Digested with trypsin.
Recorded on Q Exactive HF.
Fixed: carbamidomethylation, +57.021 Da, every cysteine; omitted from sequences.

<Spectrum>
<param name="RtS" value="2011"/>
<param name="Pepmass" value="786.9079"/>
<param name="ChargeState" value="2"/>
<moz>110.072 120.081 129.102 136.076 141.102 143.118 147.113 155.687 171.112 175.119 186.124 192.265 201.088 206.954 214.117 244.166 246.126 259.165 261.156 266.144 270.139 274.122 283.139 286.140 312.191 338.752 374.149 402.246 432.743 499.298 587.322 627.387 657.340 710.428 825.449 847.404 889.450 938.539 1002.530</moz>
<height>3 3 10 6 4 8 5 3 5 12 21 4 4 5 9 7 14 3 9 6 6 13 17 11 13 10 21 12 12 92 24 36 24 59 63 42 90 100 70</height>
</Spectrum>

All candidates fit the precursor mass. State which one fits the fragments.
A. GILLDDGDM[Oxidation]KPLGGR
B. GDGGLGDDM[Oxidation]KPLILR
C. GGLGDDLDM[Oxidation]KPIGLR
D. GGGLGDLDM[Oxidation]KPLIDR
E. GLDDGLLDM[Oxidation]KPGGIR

It is E, GLDDGLLDM[Oxidation]KPGGIR.

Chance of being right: 99%
Interpreted peaks: 143.118 = a2+, 171.112 = b2+, 175.119 = y1+, 286.140 = b3+, 402.246 = y4+, 499.298 = y5+, 627.387 = y6+, 710.428 = y7-CH4SO+, 825.449 = y8-CH4SO+, 889.450 = y8+, 938.539 = y9-CH4SO+, 1002.530 = y9+